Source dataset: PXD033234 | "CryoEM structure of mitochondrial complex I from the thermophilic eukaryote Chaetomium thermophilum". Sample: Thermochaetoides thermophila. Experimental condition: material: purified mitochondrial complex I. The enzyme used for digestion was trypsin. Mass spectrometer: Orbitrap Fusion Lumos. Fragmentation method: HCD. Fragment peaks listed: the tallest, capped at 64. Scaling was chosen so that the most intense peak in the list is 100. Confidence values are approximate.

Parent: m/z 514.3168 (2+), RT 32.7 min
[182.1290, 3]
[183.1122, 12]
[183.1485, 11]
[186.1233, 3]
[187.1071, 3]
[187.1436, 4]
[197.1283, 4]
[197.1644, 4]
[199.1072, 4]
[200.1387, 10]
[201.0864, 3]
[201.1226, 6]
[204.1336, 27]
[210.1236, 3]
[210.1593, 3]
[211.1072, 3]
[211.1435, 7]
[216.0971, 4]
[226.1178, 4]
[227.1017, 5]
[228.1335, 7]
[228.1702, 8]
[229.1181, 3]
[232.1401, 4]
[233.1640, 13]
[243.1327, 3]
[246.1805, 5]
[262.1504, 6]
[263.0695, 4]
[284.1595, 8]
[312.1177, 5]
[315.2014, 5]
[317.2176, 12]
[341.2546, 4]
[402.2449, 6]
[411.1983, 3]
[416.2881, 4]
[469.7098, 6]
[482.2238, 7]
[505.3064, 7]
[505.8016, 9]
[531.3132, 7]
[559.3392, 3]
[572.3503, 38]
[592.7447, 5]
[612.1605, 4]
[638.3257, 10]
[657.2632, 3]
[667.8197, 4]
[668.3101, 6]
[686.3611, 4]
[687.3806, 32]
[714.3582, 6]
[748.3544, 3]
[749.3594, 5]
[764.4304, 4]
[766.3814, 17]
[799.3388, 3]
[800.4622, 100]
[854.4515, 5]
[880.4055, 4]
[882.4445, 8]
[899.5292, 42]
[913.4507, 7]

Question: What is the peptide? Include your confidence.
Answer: KVLDGLNLR
Estimated confidence: secure, 99%

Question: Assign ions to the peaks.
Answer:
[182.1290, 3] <?>
[183.1122, 12] <?>
[183.1485, 11] <?>
[186.1233, 3] <?>
[187.1071, 3] <?>
[187.1436, 4] <?>
[197.1283, 4] <?>
[197.1644, 4] <?>
[199.1072, 4] <?>
[200.1387, 10] <internal LN-CO>
[201.0864, 3] <?>
[201.1226, 6] <internal LD-CO>
[204.1336, 27] <?>
[210.1236, 3] <?>
[210.1593, 3] <b2-H2O>
[211.1072, 3] <?>
[211.1435, 7] <b2-NH3>
[216.0971, 4] <?>
[226.1178, 4] <?>
[227.1017, 5] <?>
[228.1335, 7] <internal LN>
[228.1702, 8] <b2>
[229.1181, 3] <internal LD>
[232.1401, 4] <?>
[233.1640, 13] <?>
[243.1327, 3] <?>
[246.1805, 5] <?>
[262.1504, 6] <?>
[263.0695, 4] <?>
[284.1595, 8] <?>
[312.1177, 5] <?>
[315.2014, 5] <?>
[317.2176, 12] <?>
[341.2546, 4] <b3>
[402.2449, 6] <y3>
[411.1983, 3] <?>
[416.2881, 4] <?>
[469.7098, 6] <?>
[482.2238, 7] <?>
[505.3064, 7] <precursor-H2O++>
[505.8016, 9] <precursor-NH3++>
[531.3132, 7] <?>
[559.3392, 3] <?>
[572.3503, 38] <y5>
[592.7447, 5] <?>
[612.1605, 4] <?>
[638.3257, 10] <?>
[657.2632, 3] <?>
[667.8197, 4] <?>
[668.3101, 6] <?>
[686.3611, 4] <?>
[687.3806, 32] <y6>
[714.3582, 6] <?>
[748.3544, 3] <?>
[749.3594, 5] <?>
[764.4304, 4] <?>
[766.3814, 17] <?>
[799.3388, 3] <?>
[800.4622, 100] <y7>
[854.4515, 5] <?>
[880.4055, 4] <?>
[882.4445, 8] <?>
[899.5292, 42] <y8>
[913.4507, 7] <?>

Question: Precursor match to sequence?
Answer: The m/z should be 514.3166 in theory, so the error is +0.5 ppm.